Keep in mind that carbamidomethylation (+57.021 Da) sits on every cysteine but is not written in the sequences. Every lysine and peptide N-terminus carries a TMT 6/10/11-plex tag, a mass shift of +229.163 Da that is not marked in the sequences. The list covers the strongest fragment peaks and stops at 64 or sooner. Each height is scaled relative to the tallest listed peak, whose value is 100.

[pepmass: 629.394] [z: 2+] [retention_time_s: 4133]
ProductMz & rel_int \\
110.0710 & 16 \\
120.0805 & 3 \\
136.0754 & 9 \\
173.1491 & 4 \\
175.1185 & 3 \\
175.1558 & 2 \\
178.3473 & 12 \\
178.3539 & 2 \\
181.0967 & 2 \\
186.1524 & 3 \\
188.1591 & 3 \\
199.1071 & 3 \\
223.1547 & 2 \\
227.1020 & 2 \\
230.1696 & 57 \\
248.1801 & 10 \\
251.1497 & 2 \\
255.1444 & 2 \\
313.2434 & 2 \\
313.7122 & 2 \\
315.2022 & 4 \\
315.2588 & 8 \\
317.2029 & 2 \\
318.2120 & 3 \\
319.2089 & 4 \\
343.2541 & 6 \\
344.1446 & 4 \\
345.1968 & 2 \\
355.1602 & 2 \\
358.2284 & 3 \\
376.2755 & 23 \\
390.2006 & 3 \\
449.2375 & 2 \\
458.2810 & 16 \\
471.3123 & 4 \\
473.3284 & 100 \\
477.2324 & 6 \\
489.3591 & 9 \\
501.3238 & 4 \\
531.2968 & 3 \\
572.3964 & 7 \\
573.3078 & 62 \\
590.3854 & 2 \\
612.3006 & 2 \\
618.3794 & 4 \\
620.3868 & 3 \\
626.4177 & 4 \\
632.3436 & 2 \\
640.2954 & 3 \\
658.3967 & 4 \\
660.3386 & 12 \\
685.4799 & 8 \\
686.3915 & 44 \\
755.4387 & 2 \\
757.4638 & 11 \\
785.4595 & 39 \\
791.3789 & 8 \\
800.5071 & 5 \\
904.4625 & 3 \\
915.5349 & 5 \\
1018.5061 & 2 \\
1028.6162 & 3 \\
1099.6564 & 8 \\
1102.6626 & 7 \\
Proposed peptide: LDDLVPK
Probability: 0.80
Other contenders: IDDLVPK, probability 0.15
Leucine and isoleucine cannot be told apart here.
Fragment ions (best match): tag ion 230.1696 | a1 315.2588 | b1 343.2541 | int DDL 344.1446 | y1 376.2755 | b2 458.2810 | y2 473.3284 | y3 572.3964 | b3 573.3078 | parent-H2O++ 620.3868 | a4 658.3967 | y4 685.4799 | b4 686.3915 | a5 757.4638 | b5 785.4595 | y5 800.5071 | y6 915.5349

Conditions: The study's record names Homo sapiens and Mus musculus. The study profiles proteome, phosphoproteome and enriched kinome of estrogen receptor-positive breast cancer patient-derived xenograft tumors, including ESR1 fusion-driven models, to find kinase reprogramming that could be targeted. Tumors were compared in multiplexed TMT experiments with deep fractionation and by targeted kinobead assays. Sample conditions: material: patient-derived xenograft tumor; clinical group: ER-positive breast cancer; fraction: 05. Enzyme: trypsin. Which instrument and fragmentation? LTQ Orbitrap and HCD.